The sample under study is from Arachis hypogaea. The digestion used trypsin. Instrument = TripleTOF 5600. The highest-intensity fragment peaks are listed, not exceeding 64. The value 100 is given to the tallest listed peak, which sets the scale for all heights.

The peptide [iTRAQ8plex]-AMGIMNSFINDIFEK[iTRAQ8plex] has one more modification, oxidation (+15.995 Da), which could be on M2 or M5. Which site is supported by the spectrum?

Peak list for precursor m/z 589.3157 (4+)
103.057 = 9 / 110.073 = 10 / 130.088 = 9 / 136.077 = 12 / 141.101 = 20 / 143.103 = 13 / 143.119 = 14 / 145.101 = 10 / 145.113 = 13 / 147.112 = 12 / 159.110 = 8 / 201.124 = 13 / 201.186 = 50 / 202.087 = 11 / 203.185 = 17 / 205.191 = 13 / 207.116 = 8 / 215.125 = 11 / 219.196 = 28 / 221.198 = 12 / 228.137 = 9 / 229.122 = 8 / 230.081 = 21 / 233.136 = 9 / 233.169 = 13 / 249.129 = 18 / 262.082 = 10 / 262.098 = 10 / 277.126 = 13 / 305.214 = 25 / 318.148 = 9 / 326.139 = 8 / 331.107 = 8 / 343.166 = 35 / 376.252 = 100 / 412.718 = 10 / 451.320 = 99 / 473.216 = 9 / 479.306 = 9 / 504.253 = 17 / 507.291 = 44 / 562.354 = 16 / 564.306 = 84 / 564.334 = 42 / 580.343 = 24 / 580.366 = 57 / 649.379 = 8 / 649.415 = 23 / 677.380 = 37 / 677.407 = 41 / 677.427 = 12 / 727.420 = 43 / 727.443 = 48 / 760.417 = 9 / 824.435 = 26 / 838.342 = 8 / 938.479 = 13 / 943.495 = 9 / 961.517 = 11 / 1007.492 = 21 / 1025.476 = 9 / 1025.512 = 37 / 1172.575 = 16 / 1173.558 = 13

So it is M5: [iTRAQ8plex]-AMGIM[Oxidation]NSFINDIFEK[iTRAQ8plex]. Agreement with b2+ at 507.291, b3+ at 564.306 and b4+ at 677.407 is found for M5 but not for M2.

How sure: 99%
Assigned peaks: {"228.137": "IN internal", "230.081": "ND internal", "305.214": "intact tag", "318.148": "GIM[Oxidation] internal", "376.252": "b1+", "451.320": "y1+", "507.291": "b2+", "562.354": "y2-H2O+", "564.306": "b3+", "580.366": "y2+", "677.407": "b4+", "727.420": "y3+", "824.435": "b5+", "938.479": "b6+", "961.517": "b7-CH4SO+", "1007.492": "b7-H2O+", "1025.512": "b7+", "1172.575": "b8+"}